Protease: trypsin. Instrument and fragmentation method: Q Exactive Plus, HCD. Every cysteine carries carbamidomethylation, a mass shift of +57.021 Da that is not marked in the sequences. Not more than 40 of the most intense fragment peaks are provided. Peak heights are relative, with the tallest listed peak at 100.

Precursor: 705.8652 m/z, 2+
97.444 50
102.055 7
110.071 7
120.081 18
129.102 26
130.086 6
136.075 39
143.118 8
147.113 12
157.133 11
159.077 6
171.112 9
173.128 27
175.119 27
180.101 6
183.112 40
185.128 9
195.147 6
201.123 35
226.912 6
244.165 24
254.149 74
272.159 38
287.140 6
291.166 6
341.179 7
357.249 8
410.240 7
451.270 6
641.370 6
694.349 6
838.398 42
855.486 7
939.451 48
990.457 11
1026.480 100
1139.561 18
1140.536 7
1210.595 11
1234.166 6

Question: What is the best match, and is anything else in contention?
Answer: LSALSTGSNEYLR
Confidence: 0.99
Other contenders: none

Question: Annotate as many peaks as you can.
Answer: {"y_9": 1026.480, "b_3-H2O": 254.149, "y_8": 939.451, "y_7": 838.398, "b_2-H2O": 183.112, "imm(Y)": 136.075, "b_3": 272.159, "b_2": 201.123, "a_2": 173.128, "y_1": 175.119, "a_3": 244.165, "y_10": 1139.561, "int(AL-CO)": 157.133, "y_11": 1210.595, "int(AL)": 185.128, "imm(E)": 102.055, "y_5": 694.349, "y_3": 451.270, "int(SA)": 159.077}

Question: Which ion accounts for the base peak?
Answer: m/z 1026.480 corresponds to y_9, i.e. the last 9 residues (STGSNEYLR), charge 1+.

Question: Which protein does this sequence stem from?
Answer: Mitogen-activated protein kinase kinase kinase 5 (Map3k5, O35099), residues 958 to 970.